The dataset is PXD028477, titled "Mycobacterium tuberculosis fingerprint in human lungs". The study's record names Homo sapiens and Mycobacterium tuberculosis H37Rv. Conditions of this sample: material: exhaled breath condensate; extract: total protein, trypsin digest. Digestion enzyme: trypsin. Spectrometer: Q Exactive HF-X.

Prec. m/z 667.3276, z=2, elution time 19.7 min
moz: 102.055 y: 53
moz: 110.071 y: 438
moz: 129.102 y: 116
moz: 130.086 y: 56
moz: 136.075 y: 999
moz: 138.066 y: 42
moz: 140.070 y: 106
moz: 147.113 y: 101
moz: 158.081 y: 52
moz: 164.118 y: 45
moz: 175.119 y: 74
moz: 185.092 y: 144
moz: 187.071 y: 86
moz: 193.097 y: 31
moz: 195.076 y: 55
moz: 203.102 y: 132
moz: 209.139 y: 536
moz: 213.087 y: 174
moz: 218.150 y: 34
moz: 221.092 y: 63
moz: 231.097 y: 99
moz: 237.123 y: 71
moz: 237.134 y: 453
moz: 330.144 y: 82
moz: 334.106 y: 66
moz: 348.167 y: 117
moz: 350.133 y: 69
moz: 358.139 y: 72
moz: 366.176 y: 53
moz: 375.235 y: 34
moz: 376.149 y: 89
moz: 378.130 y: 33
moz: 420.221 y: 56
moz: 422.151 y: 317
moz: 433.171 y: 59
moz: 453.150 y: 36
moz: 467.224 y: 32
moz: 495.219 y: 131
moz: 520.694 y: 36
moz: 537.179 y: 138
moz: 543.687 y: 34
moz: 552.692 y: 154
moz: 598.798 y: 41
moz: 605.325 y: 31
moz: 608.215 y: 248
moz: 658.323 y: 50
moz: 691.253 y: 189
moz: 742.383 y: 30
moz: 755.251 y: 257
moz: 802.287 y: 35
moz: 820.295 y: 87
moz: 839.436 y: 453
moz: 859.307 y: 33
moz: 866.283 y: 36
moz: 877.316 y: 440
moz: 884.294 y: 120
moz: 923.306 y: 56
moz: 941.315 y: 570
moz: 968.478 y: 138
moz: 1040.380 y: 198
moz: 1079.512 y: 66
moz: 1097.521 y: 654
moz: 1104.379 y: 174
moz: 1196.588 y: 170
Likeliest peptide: HVEEPHTETVR
Match confidence: almost certain, 99%
PTMs: none
Calculated monoisotopic mass: 1332.6422 Da
Backbone bonds with an ion: 8 of 10
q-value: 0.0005
From protein: Alpha-2-macroglobulin (A2M, P01023)
Location: 722-732
Species: Homo sapiens
Precursor neutral mass: 1332.641 Da
Peak assignments: 102.055 = E immonium; 110.071 = H immonium; 175.119 = y1; 209.139 = a2; 237.134 = b2; 348.167 = b3-H2O; 366.176 = b3; 375.235 = y3; 420.221 = y7(2+); 467.224 = a4; 495.219 = b4; 598.798 = y10(2+); 605.325 = y5; 658.323 = parent-H2O(2+); 742.383 = y6; 839.436 = y7; 968.478 = y8; 1079.512 = y9-H2O; 1097.521 = y9; 1196.588 = y10